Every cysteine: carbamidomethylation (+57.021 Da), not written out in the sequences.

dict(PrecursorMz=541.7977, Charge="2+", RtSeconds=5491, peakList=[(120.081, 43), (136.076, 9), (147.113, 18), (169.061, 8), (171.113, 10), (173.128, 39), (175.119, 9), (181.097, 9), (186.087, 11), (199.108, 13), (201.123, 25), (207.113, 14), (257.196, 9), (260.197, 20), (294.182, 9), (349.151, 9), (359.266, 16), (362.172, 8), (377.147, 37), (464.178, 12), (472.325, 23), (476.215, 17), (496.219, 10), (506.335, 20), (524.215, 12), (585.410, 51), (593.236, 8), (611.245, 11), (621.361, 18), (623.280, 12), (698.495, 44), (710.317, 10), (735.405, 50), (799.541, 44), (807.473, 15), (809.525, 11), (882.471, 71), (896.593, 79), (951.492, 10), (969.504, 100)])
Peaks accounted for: 147.113 -> y1, 260.197 -> y2, 359.266 -> y3, 506.335 -> y4, 621.361 -> y5, 735.405 -> y6, 882.471 -> y7, 969.504 -> y8, 201.123 -> b2, 951.492 -> y8-H2O, 173.128 -> a2, 349.151 -> SFN internal, 362.172 -> DFV internal, 377.147 -> FND internal, 464.178 -> SFND internal, 476.215 -> NDFV internal, 524.215 -> FNDF internal, 120.081 -> Imm-F
Top candidate: LSFNDFVIK
Probability: 0.99
Close rivals: none
Modified residues: none
Chemical formula: C52H79N11O14
Theoretical neutral mass: 1081.5808 Da
Precursor error: +0.0 ppm
Observed mass: 1081.581 Da
Order not fixed by the main ion series: none
Likely interfering peptide: ANPTILALLR/2 at m/z 541.34, with 175.119 -> y1, 186.087 -> b2, 472.325 -> y4, 585.410 -> y5, 698.495 -> y6, 799.541 -> y7, 896.593 -> y8

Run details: Sample conditions: organism: Cuerna striata; material: spermatostyles (pooled from several males); extract: SDS-PAGE gel slice, in-gel tryptic digest; fraction: gel slice 4. Proteolysis was carried out with trypsin. The mass spectrometer was Orbitrap Fusion Lumos.